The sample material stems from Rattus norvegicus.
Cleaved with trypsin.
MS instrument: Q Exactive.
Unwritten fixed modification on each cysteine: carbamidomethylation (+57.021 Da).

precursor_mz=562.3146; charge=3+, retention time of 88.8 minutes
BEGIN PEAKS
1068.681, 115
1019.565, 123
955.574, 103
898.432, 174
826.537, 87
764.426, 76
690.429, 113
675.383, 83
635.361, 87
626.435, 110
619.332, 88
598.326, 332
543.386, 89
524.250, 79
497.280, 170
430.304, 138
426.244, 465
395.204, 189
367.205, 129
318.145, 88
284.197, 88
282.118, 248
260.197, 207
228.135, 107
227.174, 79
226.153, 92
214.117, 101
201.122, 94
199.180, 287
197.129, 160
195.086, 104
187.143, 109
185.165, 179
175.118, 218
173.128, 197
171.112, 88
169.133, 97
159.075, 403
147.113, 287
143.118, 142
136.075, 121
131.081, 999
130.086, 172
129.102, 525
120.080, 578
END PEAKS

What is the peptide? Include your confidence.
SALSGHLETVM[Oxidation]LGLLK
Confidence: 0.99
Lower-ranked matches: none

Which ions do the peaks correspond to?
131.08 [a2]; 129.10 [y1-H2O]; 159.08 [b2]; 147.11 [y1]; 282.12 [internal SGH]; 260.20 [y2]; 395.20 [internal LSGH]; 130.09 [y1-NH3]; 430.30 [y4]; 1019.57 [y9]; 690.43 [y6]; 187.14 [y3++]; 543.39 [y5]; 318.15 [internal M[Oxidation]LG]; 284.20 [internal LGL]; 635.36 [y11++]; 826.54 [y8-CH4SO]

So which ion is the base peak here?
The ion a2 accounts for m/z 131.081: the first 2 residues (SA), charge 1+, minus CO.

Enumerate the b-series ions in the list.
b2.